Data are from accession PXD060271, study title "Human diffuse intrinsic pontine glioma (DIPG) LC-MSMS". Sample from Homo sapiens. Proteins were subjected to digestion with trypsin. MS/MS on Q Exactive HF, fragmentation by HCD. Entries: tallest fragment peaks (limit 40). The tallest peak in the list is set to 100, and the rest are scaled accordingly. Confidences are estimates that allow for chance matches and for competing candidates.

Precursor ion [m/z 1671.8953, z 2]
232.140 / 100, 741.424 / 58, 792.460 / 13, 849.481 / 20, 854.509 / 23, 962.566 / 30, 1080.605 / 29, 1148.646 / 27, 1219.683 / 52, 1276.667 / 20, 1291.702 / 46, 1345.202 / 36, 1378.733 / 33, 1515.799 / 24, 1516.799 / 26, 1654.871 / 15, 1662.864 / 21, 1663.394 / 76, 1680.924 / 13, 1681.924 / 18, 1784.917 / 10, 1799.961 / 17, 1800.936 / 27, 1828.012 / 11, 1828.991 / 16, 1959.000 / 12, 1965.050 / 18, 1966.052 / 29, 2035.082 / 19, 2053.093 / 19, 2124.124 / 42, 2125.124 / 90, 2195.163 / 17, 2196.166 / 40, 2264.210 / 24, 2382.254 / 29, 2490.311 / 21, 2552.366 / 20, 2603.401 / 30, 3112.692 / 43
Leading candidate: VLLSLEHGLWAPNLHFHSPNPEIPALLDGR, probable
Chemical formula: C155H236N42O41
Monoisotopic mass: 3341.7673 Da
Explained intensity: 54%
Backbone bonds with an ion: 13 of 29
From protein: Fatty acid synthase (FASN, P49327)
Precursor neutral mass: 3341.776 Da
Assigned peaks: y_2+ +GR (232.140), y_7+ (741.424), y_8+ +I (854.509), y_10+ +PE (1080.605), y_12+ +PN (1291.702), y_13+ +S (1378.733), y_14+ +H (1515.799), y_15+ +F (1662.864), b_7+ (792.460), b_8+ +G (849.481), b_9+ +L (962.566), b_10+ +W (1148.646), b_11+ +A (1219.683), b_15+ (1680.924), b_17+ +FH (1965.050), prec-NH3++ (1663.394), y_14+ M+1 (1516.799), b_15+ M+1 (1681.924), b_17+ M+1 (1966.052)